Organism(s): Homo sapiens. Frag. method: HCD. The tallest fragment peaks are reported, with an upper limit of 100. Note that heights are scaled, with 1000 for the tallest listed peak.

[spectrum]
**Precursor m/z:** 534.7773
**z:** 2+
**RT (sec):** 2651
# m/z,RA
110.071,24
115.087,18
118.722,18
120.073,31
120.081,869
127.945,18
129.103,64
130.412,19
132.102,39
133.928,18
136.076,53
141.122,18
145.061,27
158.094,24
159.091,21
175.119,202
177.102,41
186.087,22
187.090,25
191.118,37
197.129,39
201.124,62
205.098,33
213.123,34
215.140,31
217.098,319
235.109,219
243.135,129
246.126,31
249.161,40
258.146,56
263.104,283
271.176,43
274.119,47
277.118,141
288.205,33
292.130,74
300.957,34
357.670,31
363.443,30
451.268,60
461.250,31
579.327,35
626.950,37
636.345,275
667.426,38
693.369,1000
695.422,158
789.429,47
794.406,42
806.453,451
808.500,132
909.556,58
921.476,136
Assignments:
mz,ion
175.119,y1
288.205,y2
451.268,y3
579.327,y4
636.345,y5
693.369,y6
806.453,y7
921.476,y8
461.250,y8++
263.104,b2
158.094,y1-NH3
271.176,y2-NH3
789.429,y7-NH3
235.109,a2
186.087,int. GQ
292.130,int. QY
120.081,imm F
136.076,imm Y
Proposed sequence: FDLGGQYLR 0.99
Modifications: none
Elemental formula: C49H73N13O14
Matched intensity: 67%
Backbone bonds with an ion: 8 of 8
Neutral mass: 1067.540 Da
Residues whose order the peaks leave open: none